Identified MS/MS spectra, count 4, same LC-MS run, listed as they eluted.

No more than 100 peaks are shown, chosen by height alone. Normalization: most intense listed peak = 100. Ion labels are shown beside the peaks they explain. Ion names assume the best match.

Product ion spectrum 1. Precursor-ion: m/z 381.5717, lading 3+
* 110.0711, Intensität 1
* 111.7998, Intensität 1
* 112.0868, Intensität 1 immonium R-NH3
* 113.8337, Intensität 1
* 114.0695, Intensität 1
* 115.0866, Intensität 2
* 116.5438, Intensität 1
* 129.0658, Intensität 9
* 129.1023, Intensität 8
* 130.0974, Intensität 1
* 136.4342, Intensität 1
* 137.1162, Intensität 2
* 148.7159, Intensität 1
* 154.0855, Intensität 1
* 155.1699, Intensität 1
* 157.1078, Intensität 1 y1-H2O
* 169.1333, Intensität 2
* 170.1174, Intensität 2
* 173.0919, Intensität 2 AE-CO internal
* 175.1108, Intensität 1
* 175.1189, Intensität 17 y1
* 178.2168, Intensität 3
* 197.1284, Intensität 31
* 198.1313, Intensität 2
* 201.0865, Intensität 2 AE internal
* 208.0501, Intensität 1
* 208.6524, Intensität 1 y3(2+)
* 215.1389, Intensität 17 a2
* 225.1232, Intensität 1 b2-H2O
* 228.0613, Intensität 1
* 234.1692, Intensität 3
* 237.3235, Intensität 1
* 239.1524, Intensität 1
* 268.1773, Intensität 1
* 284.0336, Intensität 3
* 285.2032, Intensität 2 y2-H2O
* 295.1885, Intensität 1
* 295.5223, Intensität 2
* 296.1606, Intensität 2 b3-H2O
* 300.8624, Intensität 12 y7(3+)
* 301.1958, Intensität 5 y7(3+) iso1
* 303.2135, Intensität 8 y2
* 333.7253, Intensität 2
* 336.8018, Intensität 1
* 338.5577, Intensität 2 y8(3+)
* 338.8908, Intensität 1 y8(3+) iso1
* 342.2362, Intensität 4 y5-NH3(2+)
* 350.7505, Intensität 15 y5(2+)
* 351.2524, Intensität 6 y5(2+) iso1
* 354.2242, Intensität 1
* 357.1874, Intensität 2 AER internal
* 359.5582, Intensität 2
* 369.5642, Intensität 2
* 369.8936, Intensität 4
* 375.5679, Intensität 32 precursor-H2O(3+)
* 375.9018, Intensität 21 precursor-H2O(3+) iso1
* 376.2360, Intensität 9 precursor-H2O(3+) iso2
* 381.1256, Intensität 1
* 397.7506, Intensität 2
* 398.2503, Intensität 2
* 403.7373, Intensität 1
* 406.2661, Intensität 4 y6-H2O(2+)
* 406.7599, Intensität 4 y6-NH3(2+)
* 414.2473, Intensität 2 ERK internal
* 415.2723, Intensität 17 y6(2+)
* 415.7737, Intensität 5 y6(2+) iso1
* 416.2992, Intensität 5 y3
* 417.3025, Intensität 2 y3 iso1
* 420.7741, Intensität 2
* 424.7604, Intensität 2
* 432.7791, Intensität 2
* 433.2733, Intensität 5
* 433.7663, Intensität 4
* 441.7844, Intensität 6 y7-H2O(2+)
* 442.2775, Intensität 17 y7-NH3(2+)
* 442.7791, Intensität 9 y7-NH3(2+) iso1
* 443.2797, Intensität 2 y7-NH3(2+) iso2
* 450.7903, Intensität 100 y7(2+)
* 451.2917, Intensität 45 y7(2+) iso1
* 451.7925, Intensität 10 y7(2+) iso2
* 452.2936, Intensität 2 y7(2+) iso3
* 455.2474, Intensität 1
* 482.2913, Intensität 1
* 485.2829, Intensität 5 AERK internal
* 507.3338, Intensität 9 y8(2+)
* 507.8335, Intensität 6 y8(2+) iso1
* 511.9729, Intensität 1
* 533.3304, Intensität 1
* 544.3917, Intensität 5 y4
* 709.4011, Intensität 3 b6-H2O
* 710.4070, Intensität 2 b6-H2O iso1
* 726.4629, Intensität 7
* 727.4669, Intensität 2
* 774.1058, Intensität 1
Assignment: EIAERKIKR - almost certain, 99%

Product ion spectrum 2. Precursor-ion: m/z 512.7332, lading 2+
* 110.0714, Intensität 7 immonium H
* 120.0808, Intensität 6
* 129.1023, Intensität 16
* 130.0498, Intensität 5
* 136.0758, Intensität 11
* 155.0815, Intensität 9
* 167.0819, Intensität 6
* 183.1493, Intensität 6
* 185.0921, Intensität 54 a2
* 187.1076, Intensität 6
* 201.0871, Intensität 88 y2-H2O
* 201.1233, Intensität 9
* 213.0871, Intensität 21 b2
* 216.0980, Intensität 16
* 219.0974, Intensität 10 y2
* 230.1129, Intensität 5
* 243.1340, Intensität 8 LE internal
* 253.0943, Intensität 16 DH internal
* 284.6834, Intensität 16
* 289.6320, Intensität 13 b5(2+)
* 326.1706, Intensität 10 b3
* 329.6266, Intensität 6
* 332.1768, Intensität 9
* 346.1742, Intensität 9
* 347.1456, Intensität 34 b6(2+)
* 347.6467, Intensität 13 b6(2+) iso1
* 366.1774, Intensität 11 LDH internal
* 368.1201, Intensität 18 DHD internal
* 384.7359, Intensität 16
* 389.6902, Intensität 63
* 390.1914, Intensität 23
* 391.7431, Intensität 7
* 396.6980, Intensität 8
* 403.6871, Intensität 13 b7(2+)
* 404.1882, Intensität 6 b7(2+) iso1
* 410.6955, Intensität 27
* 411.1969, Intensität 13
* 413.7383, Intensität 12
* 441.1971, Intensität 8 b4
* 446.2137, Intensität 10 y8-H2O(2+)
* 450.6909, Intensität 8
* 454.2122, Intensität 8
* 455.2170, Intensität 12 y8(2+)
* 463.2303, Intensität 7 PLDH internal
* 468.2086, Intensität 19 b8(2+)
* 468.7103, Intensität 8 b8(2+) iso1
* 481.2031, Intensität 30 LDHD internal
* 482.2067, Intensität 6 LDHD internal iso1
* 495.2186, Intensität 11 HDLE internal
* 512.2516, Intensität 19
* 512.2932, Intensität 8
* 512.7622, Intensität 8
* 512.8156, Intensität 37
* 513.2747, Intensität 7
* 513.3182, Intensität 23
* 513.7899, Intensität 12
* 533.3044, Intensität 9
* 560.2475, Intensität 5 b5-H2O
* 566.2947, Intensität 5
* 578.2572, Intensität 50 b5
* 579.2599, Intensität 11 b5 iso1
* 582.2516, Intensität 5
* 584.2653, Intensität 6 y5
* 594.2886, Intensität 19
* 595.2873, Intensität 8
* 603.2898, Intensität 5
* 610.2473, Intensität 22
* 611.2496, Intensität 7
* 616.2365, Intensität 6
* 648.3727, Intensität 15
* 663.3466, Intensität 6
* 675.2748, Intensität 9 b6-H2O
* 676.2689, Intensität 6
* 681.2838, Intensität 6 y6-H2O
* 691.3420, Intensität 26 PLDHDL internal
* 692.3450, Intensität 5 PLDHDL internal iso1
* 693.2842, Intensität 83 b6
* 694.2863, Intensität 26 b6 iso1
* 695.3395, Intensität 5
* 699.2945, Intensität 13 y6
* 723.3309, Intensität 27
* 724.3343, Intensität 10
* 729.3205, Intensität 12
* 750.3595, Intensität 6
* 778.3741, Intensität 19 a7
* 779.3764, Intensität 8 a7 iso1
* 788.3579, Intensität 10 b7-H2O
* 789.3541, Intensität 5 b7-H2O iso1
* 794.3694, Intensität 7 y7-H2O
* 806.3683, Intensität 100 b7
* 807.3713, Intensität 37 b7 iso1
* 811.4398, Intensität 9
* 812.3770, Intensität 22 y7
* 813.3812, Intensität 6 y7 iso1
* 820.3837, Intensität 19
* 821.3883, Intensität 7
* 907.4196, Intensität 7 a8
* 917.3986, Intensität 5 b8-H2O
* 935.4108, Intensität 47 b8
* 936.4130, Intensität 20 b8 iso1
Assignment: DPLDHDLEA - almost certain, 99%

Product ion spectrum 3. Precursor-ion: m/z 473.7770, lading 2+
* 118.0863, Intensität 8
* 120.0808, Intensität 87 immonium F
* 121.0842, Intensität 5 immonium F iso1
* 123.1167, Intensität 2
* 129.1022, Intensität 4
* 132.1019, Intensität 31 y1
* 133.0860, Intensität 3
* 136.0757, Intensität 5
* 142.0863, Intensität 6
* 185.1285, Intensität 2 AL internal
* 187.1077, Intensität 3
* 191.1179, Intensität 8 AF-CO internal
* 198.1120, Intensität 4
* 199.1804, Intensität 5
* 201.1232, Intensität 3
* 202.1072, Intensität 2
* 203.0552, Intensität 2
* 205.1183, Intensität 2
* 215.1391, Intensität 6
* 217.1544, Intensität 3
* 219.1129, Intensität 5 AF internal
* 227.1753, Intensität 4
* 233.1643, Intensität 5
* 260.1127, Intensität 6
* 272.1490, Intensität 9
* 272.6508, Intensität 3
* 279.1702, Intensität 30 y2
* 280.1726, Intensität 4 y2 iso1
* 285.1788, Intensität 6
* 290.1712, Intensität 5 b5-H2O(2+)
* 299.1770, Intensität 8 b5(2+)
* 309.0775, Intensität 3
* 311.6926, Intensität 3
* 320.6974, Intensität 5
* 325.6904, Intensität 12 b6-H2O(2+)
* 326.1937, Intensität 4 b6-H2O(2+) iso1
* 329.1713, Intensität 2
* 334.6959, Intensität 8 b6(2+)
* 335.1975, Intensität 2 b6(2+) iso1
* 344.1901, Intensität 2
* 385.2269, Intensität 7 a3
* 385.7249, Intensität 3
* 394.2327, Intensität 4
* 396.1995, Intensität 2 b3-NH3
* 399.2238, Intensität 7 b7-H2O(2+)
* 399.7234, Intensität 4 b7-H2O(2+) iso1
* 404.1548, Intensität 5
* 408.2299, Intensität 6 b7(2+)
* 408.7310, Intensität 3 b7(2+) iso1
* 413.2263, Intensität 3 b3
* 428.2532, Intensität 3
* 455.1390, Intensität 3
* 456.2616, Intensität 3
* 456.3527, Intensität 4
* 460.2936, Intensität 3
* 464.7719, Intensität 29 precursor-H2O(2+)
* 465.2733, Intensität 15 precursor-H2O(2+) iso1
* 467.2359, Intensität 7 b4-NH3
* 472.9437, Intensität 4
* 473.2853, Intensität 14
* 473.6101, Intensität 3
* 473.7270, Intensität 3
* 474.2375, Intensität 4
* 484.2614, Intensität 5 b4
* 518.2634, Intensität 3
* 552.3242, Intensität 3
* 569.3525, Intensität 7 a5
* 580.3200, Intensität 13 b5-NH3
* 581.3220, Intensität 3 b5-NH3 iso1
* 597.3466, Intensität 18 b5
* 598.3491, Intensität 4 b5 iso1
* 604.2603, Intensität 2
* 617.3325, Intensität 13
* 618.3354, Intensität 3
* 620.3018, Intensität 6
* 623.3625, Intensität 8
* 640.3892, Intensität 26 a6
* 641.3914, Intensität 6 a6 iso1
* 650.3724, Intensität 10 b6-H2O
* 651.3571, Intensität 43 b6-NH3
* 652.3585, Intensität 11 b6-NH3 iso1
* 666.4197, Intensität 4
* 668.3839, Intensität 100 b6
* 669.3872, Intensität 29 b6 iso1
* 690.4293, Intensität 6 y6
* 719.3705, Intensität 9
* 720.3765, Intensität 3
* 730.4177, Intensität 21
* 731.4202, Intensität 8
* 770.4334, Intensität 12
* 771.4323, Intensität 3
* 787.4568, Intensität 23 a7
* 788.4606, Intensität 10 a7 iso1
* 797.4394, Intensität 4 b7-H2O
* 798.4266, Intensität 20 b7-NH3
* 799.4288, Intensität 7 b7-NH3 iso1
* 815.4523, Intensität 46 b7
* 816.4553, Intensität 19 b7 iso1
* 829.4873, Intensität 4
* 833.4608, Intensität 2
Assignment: QQRALAFI - almost certain, 99%

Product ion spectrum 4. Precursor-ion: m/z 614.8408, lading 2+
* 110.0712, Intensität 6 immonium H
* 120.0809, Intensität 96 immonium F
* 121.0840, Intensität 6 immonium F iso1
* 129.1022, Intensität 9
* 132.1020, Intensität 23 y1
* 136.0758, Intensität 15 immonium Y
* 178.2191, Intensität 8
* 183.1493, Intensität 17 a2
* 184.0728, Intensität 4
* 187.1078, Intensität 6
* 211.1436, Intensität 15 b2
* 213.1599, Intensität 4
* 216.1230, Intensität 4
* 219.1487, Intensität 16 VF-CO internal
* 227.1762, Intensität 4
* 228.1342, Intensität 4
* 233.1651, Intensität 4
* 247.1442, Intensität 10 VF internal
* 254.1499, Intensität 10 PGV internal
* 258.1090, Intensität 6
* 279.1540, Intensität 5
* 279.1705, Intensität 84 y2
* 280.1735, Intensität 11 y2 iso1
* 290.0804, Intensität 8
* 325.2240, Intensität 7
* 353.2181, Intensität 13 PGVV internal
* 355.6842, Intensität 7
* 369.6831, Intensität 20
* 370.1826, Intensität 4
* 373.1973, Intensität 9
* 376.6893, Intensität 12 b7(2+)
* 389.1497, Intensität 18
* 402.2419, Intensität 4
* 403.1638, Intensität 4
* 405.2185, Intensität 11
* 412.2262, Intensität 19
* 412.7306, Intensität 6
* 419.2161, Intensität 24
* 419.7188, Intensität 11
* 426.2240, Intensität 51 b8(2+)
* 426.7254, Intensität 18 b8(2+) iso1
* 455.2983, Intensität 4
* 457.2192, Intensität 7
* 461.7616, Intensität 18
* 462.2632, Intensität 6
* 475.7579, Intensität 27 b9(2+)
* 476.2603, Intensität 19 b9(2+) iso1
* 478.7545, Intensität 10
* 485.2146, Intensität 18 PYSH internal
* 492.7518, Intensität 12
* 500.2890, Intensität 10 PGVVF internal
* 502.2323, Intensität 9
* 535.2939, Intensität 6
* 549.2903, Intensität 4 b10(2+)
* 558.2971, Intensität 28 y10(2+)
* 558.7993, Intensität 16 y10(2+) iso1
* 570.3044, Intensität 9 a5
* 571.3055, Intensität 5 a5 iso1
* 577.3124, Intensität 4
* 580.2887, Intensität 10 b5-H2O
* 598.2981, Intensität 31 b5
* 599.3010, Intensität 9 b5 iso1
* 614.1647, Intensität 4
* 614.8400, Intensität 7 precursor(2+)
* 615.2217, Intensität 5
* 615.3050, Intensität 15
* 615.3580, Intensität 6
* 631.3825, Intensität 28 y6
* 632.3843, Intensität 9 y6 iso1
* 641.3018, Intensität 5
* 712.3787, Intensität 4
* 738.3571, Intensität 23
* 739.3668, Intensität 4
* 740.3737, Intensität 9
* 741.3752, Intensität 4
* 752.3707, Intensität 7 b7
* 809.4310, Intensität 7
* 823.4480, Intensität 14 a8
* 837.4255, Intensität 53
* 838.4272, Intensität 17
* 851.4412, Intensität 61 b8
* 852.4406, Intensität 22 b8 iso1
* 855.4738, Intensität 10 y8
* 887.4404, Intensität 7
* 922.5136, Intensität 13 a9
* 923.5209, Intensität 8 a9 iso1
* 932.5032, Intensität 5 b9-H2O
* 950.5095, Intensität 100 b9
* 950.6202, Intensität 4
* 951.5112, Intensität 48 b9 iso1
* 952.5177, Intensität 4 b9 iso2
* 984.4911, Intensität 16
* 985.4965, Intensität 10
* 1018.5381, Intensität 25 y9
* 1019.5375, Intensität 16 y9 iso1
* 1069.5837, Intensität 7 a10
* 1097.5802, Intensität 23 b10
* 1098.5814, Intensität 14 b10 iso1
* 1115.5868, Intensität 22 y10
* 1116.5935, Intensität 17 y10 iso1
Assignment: LPYSHPGVVFL - almost certain, 99%

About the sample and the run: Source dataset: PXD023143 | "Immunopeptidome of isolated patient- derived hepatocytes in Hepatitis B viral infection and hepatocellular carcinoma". The sample derives from Homo sapiens. The sample: extract: HLA-I bound peptides (immunoprecipitation). The peptides went into the measurement without being digested by a protease. Data were collected with HCD fragmentation on Orbitrap Fusion Lumos.